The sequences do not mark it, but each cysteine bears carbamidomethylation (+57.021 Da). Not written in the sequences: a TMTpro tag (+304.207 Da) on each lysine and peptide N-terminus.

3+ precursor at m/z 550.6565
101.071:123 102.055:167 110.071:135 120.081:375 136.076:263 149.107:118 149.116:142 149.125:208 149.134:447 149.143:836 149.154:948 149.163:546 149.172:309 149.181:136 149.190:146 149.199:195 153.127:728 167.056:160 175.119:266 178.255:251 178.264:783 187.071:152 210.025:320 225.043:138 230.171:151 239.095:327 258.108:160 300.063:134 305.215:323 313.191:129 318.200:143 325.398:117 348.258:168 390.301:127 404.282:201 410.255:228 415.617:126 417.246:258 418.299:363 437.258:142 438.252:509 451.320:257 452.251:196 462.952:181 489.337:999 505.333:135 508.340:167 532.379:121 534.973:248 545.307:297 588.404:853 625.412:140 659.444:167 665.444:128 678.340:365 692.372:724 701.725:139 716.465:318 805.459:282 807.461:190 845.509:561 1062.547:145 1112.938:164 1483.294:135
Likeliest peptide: IAVAGELFQLER (99%)
Modified residues: only the fixed ones
Chemical formula: C69[13C]7H125N17[15N]2O21
Monoisotopic mass: 1648.9473 Da
Precursor error: +0.2 ppm
Bond coverage: 10 of 11
Order not shown by the fragments: L10-E11
Annotated peaks: 175.119 is y1 | 417.246 is y3 | 545.307 is y4 | 692.372 is y5 | 805.459 is y6 | 1062.547 is y9 | 418.299 is b1 | 489.337 is b2 | 588.404 is b3 | 659.444 is b4 | 716.465 is b5 | 845.509 is b6 | 390.301 is a1 | 258.108 is internal-AGE | 101.071 is immonium Q | 102.055 is immonium E | 120.081 is immonium F | 305.215 is cleaved tag

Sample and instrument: Sampled organism(s): Mus musculus. The sample: material: heart. Proteins were proteolysed with trypsin. The instrument in this experiment was Orbitrap Fusion Lumos; ions were fragmented by HCD.